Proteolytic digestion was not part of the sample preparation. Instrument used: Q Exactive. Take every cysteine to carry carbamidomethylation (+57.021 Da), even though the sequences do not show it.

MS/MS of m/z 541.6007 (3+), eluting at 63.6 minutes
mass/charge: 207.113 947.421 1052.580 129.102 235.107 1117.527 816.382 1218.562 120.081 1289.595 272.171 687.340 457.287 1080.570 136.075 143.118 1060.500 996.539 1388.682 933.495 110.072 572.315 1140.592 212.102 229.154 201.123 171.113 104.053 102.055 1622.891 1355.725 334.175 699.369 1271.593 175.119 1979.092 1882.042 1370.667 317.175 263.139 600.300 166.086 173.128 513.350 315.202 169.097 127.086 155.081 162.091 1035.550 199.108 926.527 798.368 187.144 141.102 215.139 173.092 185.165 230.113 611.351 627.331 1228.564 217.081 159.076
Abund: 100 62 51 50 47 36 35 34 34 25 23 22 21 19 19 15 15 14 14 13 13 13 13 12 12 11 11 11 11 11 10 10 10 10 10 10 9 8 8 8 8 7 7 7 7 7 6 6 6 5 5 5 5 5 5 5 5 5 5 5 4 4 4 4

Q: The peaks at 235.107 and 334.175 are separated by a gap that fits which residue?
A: Gap of 99.068 observed, consistent with residue mass 99.068 for valine (V).

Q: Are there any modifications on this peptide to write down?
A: No.

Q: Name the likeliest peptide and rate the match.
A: SFVATGLMEDDGKPR (confident, 99%)

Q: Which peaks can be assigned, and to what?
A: y1 175.119; y2 272.171; y4 457.287; y5 572.315; y6 687.340; y7 816.382; y8 947.421; y9 1060.500; y10 1117.527; y13 1388.682; b2 235.107; b3 334.175; y7-H2O 798.368; y12-H2O 1271.593; y13-H2O 1370.667; a2 207.113; internal-VA-CO 143.118; internal-AT-H2O 155.081; internal-TG 159.076; internal-VA 171.113; internal-AT 173.092; internal-ATG-H2O 212.102; internal-ATG 230.113; Imm-E 102.055; Imm-M 104.053; Imm-F 120.081

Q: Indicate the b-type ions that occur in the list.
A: b2 and b3.

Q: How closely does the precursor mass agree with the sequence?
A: A theoretical m/z of 541.5996 puts the error at +2.0 ppm.

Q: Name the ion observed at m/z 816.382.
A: The signal at m/z 816.382 corresponds to y7, namely the last 7 residues (EDDGKPR), charge 1+.